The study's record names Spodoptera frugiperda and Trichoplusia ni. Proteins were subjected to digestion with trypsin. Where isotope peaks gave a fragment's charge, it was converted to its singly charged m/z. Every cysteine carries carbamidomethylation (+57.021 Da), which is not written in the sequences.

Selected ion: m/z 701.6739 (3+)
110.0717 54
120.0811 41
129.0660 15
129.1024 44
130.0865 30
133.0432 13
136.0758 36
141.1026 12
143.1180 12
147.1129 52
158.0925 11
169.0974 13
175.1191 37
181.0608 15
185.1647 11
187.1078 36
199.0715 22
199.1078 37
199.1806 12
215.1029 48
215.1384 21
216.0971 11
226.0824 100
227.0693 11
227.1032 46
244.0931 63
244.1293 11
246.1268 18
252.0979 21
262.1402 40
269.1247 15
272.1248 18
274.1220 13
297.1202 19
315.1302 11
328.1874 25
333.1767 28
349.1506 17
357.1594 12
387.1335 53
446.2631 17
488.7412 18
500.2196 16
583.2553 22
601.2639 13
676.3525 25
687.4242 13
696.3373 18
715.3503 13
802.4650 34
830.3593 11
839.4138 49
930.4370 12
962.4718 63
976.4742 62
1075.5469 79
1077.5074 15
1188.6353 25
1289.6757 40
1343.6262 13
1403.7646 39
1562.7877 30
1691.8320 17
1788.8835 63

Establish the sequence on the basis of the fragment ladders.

Precursor record: m/z 701.6739 | charge 3+ | neutral mass 2102.000 Da.

y series, read from the C-terminus, beginning at water plus a proton (19.018):
y1 147.1129: +128.0951 = K
y2 262.1402: +115.0273 = D
y3 333.1767: +71.0365 = A
y4 446.2631: +113.0864 = L/I
y6 676.3525: +230.0894 = tentatively E + T, or M + V, order unknown
y7 839.4138: +163.0613 = Y
y8 976.4742: +137.0604 = H
y9 1075.5469: +99.0727 = V
y10 1188.6353: +113.0884 = L/I
y11 1289.6757: +101.0404 = T
y13 1562.7877: +273.1120 = tentatively C(+57.02) + L/I, or S + W, order unknown
y14 1691.8320: +129.0443 = E
y15 1788.8835: +97.0515 = P
Going from the last y ion to the whole peptide (MH+): 314.12 = tentatively Q + W, order unknown

The b series is read from the N-terminus and starts from a proton (1.007):
b2 244.0931: +243.0858 = tentatively D + Q, or E + N, or G + W, order unknown
b3 315.1302: +71.0371 = A

Partial sequence: (243.0858 Da)APE(273.1120 Da)TLVHY(230.0894 Da)LADK. Mass does not tell L from I, so L stands for either.

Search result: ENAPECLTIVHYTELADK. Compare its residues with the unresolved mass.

243.0858: EN, 243.086 by calculation
273.1120: C[Carbamidomethyl]L, 273.115 by calculation
230.0894: TE, 230.090 by calculation
Total: 2101.999 Da calculated, 2102.000 Da from the precursor.

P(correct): 99%
Explained peaks: imm H 110.0717, y(1)-18 129.1024, y(1)-17 130.0865, imm C(cam) 133.0432, imm Y 136.0758, internal-AP-28 141.1026, y(1) 147.1129, internal-AP 169.0974, internal-PE-28 199.1078, internal-LT 215.1384, a(2) 216.0971, b(2)-18 226.0824, b(2)-17 227.0693, internal-PE 227.1032, b(2) 244.0931, y(2)-18 244.1293, internal-CL-28 246.1268, y(2) 262.1402, internal-CL 274.1220, b(3)-18 297.1202, b(3) 315.1302, y(3) 333.1767, internal-PEC 387.1335, y(4) 446.2631, y(8)(2+) 488.7412, internal-PECL 500.2196, internal-PECLT 601.2639, y(6) 676.3525, y(7) 839.4138, y(8) 976.4742, y(9) 1075.5469, y(10) 1188.6353, y(11) 1289.6757, y(13) 1562.7877, y(14) 1691.8320, y(15) 1788.8835